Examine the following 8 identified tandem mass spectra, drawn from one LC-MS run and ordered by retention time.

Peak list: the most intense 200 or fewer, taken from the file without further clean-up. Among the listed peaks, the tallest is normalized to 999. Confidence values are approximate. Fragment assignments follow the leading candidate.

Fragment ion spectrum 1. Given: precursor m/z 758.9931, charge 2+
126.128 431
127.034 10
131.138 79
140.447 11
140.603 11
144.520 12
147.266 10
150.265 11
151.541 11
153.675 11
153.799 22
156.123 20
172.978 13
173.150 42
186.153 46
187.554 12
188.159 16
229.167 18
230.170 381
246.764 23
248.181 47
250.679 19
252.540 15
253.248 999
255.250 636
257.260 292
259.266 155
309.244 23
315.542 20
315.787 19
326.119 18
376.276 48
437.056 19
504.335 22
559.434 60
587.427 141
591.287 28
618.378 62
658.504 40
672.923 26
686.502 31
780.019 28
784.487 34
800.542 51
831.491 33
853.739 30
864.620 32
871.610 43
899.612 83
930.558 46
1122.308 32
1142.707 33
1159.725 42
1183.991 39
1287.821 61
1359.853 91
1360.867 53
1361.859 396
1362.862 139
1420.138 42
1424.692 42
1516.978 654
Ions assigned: 376.276: y1 +K[+229.1629], 504.335: y2 +Q, 618.378: y3 +N, 831.491: y5 +NV, 930.558: y6 +V, 587.427: b1 +[+229.1629]-K[+229.1629], 686.502: b2 +V, 800.542: b3 +N, 899.612: b4 +V, 559.434: a1, 658.504: a2, 871.610: a4, 1516.978: prec, 230.170: cleaved tag, 126.128: tag reporter, 131.138: tag reporter
Best hit: [+229.1629]-K[+229.1629]VNVNQK[+229.1629]
Probability: 90%
Other contenders: none in contention
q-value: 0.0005
Order not fixed by the main ion series: none

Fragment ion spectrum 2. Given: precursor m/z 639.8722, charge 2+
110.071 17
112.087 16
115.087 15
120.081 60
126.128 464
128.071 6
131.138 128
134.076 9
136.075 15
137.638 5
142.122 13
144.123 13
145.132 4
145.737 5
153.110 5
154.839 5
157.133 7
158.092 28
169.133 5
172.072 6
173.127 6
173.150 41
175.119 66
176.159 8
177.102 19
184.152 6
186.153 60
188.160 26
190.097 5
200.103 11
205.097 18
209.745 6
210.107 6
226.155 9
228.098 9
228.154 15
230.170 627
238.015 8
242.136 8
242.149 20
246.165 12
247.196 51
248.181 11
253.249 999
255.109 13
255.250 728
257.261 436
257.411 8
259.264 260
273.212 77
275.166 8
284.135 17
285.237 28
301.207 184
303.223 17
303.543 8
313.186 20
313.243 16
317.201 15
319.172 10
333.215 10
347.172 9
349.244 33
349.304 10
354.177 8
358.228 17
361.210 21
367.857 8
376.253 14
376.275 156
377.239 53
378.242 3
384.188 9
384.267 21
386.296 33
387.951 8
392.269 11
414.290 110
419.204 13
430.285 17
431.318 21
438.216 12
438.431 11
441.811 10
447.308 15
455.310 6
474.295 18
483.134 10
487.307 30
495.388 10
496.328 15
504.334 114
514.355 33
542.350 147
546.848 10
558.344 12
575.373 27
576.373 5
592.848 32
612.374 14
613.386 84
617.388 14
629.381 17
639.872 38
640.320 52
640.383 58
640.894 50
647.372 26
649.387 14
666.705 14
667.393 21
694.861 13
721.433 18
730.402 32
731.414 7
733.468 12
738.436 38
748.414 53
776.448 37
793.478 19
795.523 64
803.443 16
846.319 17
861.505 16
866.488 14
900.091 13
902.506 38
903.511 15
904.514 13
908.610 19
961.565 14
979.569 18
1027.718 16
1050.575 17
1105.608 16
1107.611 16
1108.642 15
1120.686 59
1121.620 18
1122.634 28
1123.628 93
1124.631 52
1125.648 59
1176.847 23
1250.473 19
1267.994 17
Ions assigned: 175.119: y1 +R, 319.172: y3 +GS, 803.443: y8, 902.506: y9 +V, 377.239: b1 +[+229.1629]-F, 647.372: b4 +VNG, 748.414: b5 +T, 861.505: b6 +I, 158.092: y1-NH3, 730.402: b5-H2O, 349.244: a1, 639.872: prec 2+, 112.087: Imm-R-NH3, 120.081: Imm-F, 230.170: cleaved tag, 126.128: tag reporter, 131.138: tag reporter, 378.242: b1 13C, 903.511: y9 13C, 904.514: y9 13C2
Best hit: [+229.1629]-FVNGTIVGSR
Probability: 90%
Other contenders: none in contention
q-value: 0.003
Order not fixed by the main ion series: N3-G4, G8-S9

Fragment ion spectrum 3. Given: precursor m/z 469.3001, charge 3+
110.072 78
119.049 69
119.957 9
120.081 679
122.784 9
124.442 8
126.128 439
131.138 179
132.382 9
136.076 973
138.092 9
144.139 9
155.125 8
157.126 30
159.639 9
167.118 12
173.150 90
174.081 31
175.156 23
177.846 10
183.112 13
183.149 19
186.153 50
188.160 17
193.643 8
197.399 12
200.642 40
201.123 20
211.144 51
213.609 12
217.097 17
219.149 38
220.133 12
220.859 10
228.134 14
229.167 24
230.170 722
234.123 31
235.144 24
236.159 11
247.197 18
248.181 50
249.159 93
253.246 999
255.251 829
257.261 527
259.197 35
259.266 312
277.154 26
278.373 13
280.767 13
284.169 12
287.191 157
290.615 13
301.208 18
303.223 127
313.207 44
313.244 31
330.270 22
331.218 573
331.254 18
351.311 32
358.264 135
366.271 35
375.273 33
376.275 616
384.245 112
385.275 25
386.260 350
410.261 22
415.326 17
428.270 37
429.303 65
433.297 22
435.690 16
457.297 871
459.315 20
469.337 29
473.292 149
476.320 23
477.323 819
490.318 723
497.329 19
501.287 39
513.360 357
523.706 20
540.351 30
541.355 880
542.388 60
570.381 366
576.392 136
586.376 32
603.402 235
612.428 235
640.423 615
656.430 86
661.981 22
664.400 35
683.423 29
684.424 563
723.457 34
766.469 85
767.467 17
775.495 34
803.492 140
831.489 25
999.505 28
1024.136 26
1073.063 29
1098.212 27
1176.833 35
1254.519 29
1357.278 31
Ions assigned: 376.275: y1 +K[+229.1629], 490.318: y2 +N, 603.402: y3 +L, 766.469: y4 +Y, 331.218: b1 +[+229.1629]-T, 428.270: b2 +P, 541.355: b3 +L, 640.423: b4 +V, 803.492: b5 +Y, 358.264: y1-H2O, 473.292: y2-NH3, 586.376: y3-NH3, 410.261: b2-H2O, 303.223: a1, 513.360: a3, 612.428: a4, 775.495: a5, 136.076: Imm-Y, 230.170: cleaved tag, 126.128: tag reporter, 131.138: tag reporter, 767.467: y4 13C
Best hit: [+229.1629]-TPLVYLNK[+229.1629]
Probability: 99%
Other contenders: none in contention
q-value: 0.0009
Order not fixed by the main ion series: none

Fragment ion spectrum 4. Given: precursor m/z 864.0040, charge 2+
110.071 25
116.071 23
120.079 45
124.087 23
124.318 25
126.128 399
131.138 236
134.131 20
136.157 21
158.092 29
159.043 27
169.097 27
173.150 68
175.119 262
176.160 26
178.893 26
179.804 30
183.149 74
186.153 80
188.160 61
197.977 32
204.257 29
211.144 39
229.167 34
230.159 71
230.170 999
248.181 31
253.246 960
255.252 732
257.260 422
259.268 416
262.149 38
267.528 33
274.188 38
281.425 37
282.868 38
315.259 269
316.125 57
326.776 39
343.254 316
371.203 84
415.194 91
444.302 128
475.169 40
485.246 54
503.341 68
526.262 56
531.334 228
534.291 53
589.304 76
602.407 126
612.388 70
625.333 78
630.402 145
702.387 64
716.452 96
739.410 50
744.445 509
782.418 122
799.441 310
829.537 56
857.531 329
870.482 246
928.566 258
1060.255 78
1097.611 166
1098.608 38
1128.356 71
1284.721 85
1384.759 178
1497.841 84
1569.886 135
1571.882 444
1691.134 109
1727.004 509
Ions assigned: 175.119: y1 +R, 274.188: y2 +V, 589.304: y6, 702.387: y7 +I, 799.441: y8 +P, 870.482: y9 +A, 1097.611: y11 +NL, 1384.759: y14 +TSV, 343.254: b1 +[+229.1629]-L, 444.302: b2 +T, 531.334: b3 +S, 630.402: b4 +V, 744.445: b5 +N, 857.531: b6 +L, 928.566: b7 +A, 158.092: y1-NH3, 371.203: y3-NH3, 485.246: y5-NH3, 782.418: y8-NH3, 612.388: b4-H2O, 315.259: a1, 503.341: a3, 602.407: a4, 716.452: a5, 829.537: a6, 1727.004: prec, 316.125: int SGGN, 526.262: int PISGGN, 230.170: cleaved tag, 126.128: tag reporter, 131.138: tag reporter, 1098.608: y11 13C
Best hit: [+229.1629]-LTSVNLAPISGGNVR
Probability: 99%
Other contenders: none in contention
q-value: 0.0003
Organism: Pisum sativum
Order not fixed by the main ion series: S10-N13

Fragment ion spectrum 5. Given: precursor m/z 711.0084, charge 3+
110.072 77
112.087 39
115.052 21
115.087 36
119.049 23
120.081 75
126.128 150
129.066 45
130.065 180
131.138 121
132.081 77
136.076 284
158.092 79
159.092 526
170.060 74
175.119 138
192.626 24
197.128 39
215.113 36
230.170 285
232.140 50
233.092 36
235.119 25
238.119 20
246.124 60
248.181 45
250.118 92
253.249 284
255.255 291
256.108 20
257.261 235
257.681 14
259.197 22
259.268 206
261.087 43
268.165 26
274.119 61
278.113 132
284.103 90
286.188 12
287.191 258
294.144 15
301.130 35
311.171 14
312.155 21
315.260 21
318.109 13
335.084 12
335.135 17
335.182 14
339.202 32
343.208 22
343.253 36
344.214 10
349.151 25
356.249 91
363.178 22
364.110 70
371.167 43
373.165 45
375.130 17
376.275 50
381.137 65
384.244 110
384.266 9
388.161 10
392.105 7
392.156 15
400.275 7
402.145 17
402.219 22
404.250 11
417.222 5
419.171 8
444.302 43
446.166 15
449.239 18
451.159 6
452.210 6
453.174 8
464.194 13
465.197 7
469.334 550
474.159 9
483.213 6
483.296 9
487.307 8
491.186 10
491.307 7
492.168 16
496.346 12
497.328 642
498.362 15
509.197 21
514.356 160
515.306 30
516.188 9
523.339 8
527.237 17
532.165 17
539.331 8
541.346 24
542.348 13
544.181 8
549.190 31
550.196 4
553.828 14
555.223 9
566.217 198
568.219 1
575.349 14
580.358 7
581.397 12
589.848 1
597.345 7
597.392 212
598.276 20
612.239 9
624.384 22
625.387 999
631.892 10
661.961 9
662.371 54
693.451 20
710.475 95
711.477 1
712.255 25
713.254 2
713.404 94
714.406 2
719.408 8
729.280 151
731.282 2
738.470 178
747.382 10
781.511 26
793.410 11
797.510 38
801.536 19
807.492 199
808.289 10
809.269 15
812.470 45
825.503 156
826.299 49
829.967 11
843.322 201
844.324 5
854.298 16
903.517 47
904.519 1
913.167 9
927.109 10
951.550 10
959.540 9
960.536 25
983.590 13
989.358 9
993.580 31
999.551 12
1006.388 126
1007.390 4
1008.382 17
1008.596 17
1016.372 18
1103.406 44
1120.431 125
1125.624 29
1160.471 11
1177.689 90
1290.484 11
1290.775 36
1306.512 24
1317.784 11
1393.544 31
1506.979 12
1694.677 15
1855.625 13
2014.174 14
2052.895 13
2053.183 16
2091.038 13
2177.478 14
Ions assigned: 175.119: y1 +R, 232.140: y2 +G, 381.137: y3 +C[+45.9877], 509.197: y4 +Q, 566.217: y5 +G, 729.280: y6 +Y, 843.322: y7 +N, 1006.388: y8 +Y, 1120.431: y9 +N, 1306.512: y10 +W, 1393.544: y11 +S, 287.191: b1 +[+229.1629]-G, 384.244: b2 +P, 497.328: b3 +I, 625.387: b4 +Q, 738.470: b5 +I, 825.503: b6 +S, 1125.624: b8 +WN, 158.092: y1-NH3, 215.113: y2-NH3, 364.110: y3-NH3, 491.186: y4-H2O, 492.168: y4-NH3, 549.190: y5-NH3, 826.299: y7-NH3, 989.358: y8-NH3, 1103.406: y9-NH3, 807.492: b6-H2O, 993.580: b7-H2O, 259.197: a1, 356.249: a2, 469.334: a3, 597.392: a4, 710.475: a5, 797.510: a6, 246.124: int SW-CO, 250.118: int NY-CO, 256.108: int SW-H2O, 274.119: int SW, 278.113: int NY, 301.130: int WN, 335.084: int GQC[+45.9877], 335.135: int NYG, 339.202: int PIQ, 349.151: int YGQ, 388.161: int SWN, 392.105: int GQC[+45.9877]G, 392.156: int NYN, 464.194: int WNY, 555.223: int NYNY, 112.087: Imm-R-NH3, 136.076: Imm-Y, 159.092: Imm-W, 230.170: cleaved tag, 126.128: tag reporter, 131.138: tag reporter, 465.197: int WNY 13C, 550.196: y5-NH3 13C, 711.477: a5 13C, 844.324: y7 13C, 1007.390: y8 13C
Best hit: [+229.1629]-GPIQISWNYNYGQC[+45.9877]GR
Probability: 90%
Other contenders: none in contention

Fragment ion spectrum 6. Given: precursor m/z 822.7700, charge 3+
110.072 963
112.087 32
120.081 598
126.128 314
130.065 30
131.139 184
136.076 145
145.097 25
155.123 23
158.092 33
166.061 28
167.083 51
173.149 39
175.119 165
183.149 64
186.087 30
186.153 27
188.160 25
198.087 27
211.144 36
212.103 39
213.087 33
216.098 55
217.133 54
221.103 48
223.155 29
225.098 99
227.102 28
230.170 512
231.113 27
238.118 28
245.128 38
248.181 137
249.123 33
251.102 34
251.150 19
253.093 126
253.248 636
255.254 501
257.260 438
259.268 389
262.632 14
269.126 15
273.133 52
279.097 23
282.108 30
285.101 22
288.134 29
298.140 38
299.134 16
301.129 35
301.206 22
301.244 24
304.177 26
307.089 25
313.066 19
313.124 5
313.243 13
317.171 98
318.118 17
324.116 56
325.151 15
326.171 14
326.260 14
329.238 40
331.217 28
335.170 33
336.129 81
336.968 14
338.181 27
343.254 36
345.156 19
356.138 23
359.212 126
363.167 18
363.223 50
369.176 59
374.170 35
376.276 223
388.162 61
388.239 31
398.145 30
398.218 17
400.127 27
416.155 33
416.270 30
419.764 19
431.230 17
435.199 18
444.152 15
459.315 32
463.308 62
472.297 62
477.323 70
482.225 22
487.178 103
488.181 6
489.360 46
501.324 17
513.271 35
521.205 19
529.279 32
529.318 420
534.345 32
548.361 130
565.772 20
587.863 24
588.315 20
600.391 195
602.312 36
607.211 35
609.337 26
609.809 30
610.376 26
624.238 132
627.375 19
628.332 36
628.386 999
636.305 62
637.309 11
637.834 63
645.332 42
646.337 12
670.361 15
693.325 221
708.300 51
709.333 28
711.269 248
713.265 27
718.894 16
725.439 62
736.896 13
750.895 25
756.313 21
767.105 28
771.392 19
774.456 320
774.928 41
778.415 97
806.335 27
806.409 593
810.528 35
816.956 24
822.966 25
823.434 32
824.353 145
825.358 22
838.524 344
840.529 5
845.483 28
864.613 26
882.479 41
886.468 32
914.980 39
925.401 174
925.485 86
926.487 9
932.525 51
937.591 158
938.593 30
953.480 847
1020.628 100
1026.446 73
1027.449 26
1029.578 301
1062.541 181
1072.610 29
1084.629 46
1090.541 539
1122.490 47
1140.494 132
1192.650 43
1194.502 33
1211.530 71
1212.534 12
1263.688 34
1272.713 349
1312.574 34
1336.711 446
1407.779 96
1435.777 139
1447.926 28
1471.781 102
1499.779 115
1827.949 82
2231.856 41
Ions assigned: 376.276: y1 +K[+229.1629], 477.323: y2 +T, 548.361: y3 +A, 774.456: y5 +PE, 932.525: y7 +SA, 1029.578: y8 +P, 1192.650: y9 +Y, 1263.688: y10 +A, 329.238: b1 +[+229.1629]-V, 416.270: b2 +S, 636.305: b4 +AC[+45.9877], 693.325: b5 +G, 806.409: b6 +L, 953.480: b7 +F, 1090.541: b8 +H, 602.312: b9 2+ +I, 637.834: b10 2+ +A, 588.315: y9-NH3 2+, 301.244: a1, 459.315: a3, 778.415: a6, 925.485: a7, 1062.541: a8, 298.140: int APE, 369.176: int APEA, 398.218: int LFH, 482.225: int PSAPE, 110.072: Imm-H, 120.081: Imm-F, 136.076: Imm-Y, 230.170: cleaved tag, 126.128: tag reporter, 131.139: tag reporter, 637.309: b4 13C, 926.487: a7 13C
Best hit: [+229.1629]-VSAC[+45.9877]GLFHIAYPSAPEATK[+229.1629]
Probability: 90%
Other contenders: none in contention
Organism: Pisum sativum

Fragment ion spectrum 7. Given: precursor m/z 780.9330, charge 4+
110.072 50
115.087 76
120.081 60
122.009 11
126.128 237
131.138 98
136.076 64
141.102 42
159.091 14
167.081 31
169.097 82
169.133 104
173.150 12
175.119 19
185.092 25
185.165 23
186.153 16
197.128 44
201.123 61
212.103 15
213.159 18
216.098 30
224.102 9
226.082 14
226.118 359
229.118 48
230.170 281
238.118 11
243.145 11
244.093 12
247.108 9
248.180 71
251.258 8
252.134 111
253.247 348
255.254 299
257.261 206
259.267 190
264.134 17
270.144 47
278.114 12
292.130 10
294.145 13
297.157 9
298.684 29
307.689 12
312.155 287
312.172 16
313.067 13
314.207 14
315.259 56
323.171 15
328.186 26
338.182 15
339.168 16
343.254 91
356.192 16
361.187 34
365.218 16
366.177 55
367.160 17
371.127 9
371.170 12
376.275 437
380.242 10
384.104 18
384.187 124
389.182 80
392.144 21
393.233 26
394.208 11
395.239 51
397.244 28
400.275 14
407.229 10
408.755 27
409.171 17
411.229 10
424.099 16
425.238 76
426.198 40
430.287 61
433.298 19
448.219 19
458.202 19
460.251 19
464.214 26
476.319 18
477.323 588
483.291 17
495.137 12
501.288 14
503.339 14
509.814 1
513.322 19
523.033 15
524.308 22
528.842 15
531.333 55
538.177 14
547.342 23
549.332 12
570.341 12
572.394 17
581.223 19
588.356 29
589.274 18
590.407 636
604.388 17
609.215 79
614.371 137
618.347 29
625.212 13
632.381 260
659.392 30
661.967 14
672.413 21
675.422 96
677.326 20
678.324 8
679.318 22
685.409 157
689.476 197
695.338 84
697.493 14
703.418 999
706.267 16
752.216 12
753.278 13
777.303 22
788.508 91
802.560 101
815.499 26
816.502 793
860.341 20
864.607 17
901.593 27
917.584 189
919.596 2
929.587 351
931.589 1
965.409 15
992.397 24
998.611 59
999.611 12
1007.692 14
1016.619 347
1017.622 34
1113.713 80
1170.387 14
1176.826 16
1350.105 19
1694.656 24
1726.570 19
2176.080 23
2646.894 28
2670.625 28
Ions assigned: 376.275: y1 +K[+229.1629], 477.323: y2 +T, 590.407: y3 +I, 689.476: y4 +V, 802.560: y5 +L, 917.584: y6 +D, 1113.713: y8 +PV, 343.254: b1 +[+229.1629]-L, 430.287: b2 +S, 531.333: b3 +T, 632.381: b4 +T, 703.418: b5 +A, 816.502: b6 +I, 929.587: b7 +I, 1016.619: b8 +S, 572.394: y3-H2O, 513.322: b3-H2O, 685.409: b5-H2O, 998.611: b8-H2O, 315.259: a1, 503.339: a3, 604.388: a4, 675.422: a5, 788.508: a6, 901.593: a7, 141.102: int AP-CO, 167.081: int SP-H2O, 169.097: int AP, 169.133: int PV-CO, 185.092: int SP, 185.165: int LV-CO, 197.128: int PV, 201.123: int IS, 212.103: int NP, 213.159: int LV, 216.098: int TN, 226.118: int PQ, 229.118: int DL, 252.134: int PAT-H2O, 264.134: int QY-CO, 270.144: int PAT, 292.130: int QY, 312.155: int PVD, 313.067: int YC[+45.9877], 314.207: int IIS, 328.186: int VDL, 384.104: int YC[+45.9877]A, 384.187: int PATN, 389.182: int PQY, 425.238: int PVDL, 426.198: int NPVD, 524.308: int PVDLV, 538.177: int PQYC[+45.9877], 609.215: int PQYC[+45.9877]A, 706.267: int PQYC[+45.9877]AP, 136.076: Imm-Y, 230.170: cleaved tag, 126.128: tag reporter, 131.138: tag reporter, 999.611: b8-H2O 13C, 1017.622: b8 13C
Best hit: [+229.1629]-LSTTAIISPQYC[+45.9877]APATNPVDLVITK[+229.1629]
Probability: 90%
Other contenders: none in contention
Organism: Pisum sativum

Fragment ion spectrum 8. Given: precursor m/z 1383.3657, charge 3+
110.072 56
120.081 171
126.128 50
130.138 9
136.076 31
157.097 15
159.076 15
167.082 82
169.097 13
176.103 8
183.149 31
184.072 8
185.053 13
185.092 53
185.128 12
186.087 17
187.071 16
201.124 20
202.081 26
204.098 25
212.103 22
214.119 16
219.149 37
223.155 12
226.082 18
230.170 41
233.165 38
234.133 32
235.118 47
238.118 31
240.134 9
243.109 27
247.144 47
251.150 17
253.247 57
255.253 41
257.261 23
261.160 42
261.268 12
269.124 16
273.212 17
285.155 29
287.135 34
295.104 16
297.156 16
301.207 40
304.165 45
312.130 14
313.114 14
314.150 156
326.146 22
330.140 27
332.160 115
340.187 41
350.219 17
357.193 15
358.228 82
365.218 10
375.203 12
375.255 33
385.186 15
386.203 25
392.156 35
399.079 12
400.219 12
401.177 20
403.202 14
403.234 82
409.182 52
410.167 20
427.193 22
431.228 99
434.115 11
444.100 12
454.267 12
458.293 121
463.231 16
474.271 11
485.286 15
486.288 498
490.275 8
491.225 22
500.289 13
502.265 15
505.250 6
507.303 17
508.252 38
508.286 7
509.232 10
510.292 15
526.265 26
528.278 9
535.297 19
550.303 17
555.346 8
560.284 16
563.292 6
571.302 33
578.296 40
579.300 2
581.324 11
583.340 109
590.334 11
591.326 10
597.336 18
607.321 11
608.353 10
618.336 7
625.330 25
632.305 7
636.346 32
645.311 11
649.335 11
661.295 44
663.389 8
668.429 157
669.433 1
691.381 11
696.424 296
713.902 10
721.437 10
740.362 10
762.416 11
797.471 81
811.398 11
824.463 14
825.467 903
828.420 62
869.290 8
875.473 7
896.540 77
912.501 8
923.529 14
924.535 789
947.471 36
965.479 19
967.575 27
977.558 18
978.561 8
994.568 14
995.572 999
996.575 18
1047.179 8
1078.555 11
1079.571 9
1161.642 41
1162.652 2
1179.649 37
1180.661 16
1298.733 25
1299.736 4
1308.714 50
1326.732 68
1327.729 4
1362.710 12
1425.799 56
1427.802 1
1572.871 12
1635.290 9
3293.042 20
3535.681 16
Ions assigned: 204.098: y2 +NA, 828.420: y9, 965.479: y10 +H, 1078.555: y11 +L, 1362.710: y14 +GQV, 301.207: b1 +[+229.1629]-A, 358.228: b2 +G, 486.288: b3 +Q, 583.340: b4 +P, 696.424: b5 +I, 825.467: b6 +E, 924.535: b7 +V, 995.572: b8 +A, 1179.649: b10 +PS, 1326.732: b11 +F, 1425.799: b12 +V, 1572.871: b13 +F, 186.087: y2-H2O, 187.071: y2-NH3, 285.155: y3-H2O, 811.398: y9-NH3, 947.471: y10-H2O, 977.558: b8-H2O, 1161.642: b10-H2O, 1308.714: b11-H2O, 273.212: a1, 458.293: a3, 555.346: a4, 668.429: a5, 797.471: a6, 896.540: a7, 967.575: a8, 1298.733: a11, 157.097: int PS-CO, 159.076: int AS, 167.082: int PS-H2O, 169.097: int AP, 184.072: int SN-H2O, 185.092: int PS, 185.128: int LA, 201.124: int TV, 202.081: int SN, 212.103: int PN, 214.119: int VN, 219.149: int FV-CO, 223.155: int LH-CO, 233.165: int FL-CO, 235.118: int HP, 243.109: int NQ, 247.144: int FV, 251.150: int LH, 261.160: int FL, 269.124: int PNG, 287.135: int TGQ, 312.130: int SNQ-H2O, 314.150: int PSF-H2O, 326.146: int PNGG, 330.140: int SNQ, 332.160: int PSF, 340.187: int PIE, 350.219: int VLH, 386.203: int LASN, 400.219: int ITGQ, 401.177: int ASNQ, 427.193: int PNGGT, 431.228: int PSFV, 510.292: int PIEVA, 526.265: int PNGGTV, 578.296: int PSFVF, 691.381: int PSFVFL, 110.072: Imm-H, 120.081: Imm-F, 136.076: Imm-Y, 230.170: cleaved tag, 126.128: tag reporter, 130.138: tag reporter, 579.300: int PSFVF 13C, 669.433: a5 13C, 978.561: b8-H2O 13C, 996.575: b8 13C, 1162.652: b10-H2O 13C, 1180.661: b10 13C, 1299.736: a11 13C, 1327.729: b11 13C
Best hit: [+229.1629]-AGQPIEVAPSFVFLASNQC[+45.9877]SSYITGQVLHPNGGTVVNA
Probability: 90%
Other contenders: none in contention
Organism: Pisum sativum

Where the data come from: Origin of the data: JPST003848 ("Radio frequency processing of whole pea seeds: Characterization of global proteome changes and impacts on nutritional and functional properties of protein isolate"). The biological material was derived from Lathyrus oleraceus subsp. oleraceus. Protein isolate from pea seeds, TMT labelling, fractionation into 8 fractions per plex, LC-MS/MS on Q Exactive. The sample: material: seed protein isolate. The proteins were cleaved with trypsin. Mass spectrometer used: Q Exactive.